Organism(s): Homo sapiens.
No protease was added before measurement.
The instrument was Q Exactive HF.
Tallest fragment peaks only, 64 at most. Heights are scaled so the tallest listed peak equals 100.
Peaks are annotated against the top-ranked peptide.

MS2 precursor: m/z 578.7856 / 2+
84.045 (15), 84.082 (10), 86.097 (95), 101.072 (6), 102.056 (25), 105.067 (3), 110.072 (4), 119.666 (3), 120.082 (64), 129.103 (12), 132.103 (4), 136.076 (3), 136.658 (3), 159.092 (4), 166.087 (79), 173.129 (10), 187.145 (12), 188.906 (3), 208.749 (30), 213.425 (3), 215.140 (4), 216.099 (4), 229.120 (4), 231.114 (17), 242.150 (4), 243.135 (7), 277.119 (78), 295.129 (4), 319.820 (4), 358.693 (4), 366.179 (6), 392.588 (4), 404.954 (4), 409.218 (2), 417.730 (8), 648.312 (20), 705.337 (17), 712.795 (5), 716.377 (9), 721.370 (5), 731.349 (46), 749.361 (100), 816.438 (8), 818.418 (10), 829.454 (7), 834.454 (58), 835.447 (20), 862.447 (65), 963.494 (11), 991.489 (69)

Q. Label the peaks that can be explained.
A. imm. E-H2O (84.05) | imm. L/I (86.10) | imm. Q (101.07) | imm. E (102.06) | imm. F (120.08) | y1 (166.09) | internal-TI-CO (187.15) | internal-TI (215.14) | b2 (216.10) | internal-IE (243.14) | y2-H2O (277.12) | y2 (295.13) | b6-H2O 2+ (366.18) | b5 (648.31) | a6 (721.37) | b6-H2O (731.35) | b6 (749.36) | a7 (834.45) | b7 (862.45) | a8 (963.49) | b8 (991.49)

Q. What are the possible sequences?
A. SQRFETIEF 99%

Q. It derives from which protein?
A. Receptor-type tyrosine-protein phosphatase S (PTPRS, Q13332), residues 75 to 83.

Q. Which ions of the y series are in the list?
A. y1 and y2.

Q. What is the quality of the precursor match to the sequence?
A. Theoretical m/z = 578.7853, thus error = +0.5 ppm.

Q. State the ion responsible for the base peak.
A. The ion b6 gives the peak at m/z 749.361; it corresponds to the first 6 residues (SQRFET), charge 1+.